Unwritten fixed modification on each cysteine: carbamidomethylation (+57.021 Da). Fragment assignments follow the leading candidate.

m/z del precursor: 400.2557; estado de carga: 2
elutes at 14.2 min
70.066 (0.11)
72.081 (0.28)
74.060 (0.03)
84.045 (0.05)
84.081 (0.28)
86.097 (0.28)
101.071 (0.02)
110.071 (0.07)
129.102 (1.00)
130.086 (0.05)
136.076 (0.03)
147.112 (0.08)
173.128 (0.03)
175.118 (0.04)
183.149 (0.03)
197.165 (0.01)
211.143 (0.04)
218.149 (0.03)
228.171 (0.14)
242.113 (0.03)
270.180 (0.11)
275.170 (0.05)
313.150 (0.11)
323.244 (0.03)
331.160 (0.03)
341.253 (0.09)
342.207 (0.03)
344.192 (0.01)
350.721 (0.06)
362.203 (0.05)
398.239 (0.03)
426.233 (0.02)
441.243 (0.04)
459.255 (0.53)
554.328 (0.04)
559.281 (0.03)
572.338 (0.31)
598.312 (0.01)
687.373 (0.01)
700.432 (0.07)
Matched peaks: 147.11: y1+ +K | 218.15: y2+ +A | 275.17: y3+ +G | 362.20: y4+ +S | 459.26: y5+ +P | 572.34: y6+ +L | 700.43: y7+ +K | 350.72: y7++ | 228.17: b2+ +VK | 341.25: b3+ +L | 129.10: y1-H2O+ | 130.09: y1-NH3+ | 344.19: y4-H2O+ | 441.24: y5-H2O+ | 554.33: y6-H2O+ | 342.21: y7-NH3++ | 211.14: b2-NH3+ | 323.24: b3-H2O+ | 242.11: internal PSG | 313.15: internal PSGA | 70.07: P immonium | 72.08: V immonium | 84.08: K-NH3 immonium | 86.10: L/I immonium
Best hit: VKLPSGAK (confident)
Modifications: none | Theoretical neutral mass: 798.4963 Da | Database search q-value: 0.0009 | Protein: Large ribosomal subunit protein uL2 (MEDL_49467, A0A8S3TTY1) | Species: Mytilus edulis | Observed mass: 798.497 Da

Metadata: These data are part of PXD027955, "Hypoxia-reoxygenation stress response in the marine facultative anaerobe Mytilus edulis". The sample under study is from Mytilus edulis. Experimental condition: material: digestive gland mitochondria; extract: phosphoprotein enrichment; treatment: normoxic control. Enzyme used for proteolysis: trypsin. Which instrument? Q Exactive.